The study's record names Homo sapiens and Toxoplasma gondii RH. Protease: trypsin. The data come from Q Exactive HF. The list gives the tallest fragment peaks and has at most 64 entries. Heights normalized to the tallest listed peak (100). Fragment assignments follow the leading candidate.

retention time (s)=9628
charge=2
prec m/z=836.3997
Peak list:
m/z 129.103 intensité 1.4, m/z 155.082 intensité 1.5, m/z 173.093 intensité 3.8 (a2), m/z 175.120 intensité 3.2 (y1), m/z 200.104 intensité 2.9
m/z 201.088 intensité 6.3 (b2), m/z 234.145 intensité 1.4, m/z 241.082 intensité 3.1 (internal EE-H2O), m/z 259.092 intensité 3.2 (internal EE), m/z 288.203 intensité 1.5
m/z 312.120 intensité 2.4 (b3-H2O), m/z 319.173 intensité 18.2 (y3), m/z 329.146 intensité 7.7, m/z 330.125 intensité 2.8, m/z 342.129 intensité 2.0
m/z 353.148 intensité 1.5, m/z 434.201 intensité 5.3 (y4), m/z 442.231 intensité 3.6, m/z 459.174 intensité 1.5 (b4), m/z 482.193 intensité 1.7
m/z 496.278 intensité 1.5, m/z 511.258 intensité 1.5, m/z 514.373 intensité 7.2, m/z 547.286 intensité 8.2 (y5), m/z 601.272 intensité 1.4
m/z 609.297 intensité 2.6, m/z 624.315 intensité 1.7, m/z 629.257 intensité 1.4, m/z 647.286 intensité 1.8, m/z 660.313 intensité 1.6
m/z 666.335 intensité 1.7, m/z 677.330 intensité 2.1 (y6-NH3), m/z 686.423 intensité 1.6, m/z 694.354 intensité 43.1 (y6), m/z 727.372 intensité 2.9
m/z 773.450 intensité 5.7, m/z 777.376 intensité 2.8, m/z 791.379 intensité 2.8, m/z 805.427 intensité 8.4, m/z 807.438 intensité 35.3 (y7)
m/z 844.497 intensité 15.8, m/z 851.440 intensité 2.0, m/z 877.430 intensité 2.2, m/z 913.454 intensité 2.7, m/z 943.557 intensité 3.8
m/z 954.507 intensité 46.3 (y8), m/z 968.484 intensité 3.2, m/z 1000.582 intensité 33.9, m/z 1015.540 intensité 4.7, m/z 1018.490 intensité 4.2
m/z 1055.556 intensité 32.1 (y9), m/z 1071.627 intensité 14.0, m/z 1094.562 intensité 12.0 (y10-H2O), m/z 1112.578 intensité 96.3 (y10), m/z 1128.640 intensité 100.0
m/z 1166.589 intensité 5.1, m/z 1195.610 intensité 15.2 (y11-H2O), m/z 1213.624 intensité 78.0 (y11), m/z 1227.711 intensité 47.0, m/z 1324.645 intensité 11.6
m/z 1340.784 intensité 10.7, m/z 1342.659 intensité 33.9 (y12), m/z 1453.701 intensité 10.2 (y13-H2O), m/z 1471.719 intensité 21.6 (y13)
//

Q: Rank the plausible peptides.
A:
1. AEEETGTFIFLDGSR, 0.99

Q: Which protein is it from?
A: KH domain-containing protein (BN1205_061360, A0A0F7V9W8, Toxoplasma gondii), residues 386 to 400; number of other genes with the same peptide: 1.

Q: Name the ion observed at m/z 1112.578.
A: You are looking at y10 at m/z 1112.578, which corresponds to the last 10 residues (GTFIFLDGSR), charge 1+.

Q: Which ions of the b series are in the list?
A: b2 and b4.

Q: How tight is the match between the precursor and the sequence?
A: The calculated value is m/z 836.3967, and the resulting error is +3.6 ppm.